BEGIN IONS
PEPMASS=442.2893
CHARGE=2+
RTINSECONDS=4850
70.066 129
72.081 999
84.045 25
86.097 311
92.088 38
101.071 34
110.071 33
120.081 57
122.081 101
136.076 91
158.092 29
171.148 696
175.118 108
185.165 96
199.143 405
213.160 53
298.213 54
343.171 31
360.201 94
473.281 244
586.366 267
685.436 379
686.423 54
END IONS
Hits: not identified
Observed mass: 882.564 Da

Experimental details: Experimental condition: organism: marine phytoplankton community (marine metagenome); material: seawater particulate biomass on GFF filter; setting: coastal Antarctic surface ocean, shipboard incubation; treatment: iron + zinc. Digestion of the proteins employed trypsin. MS/MS acquired on Orbitrap Fusion.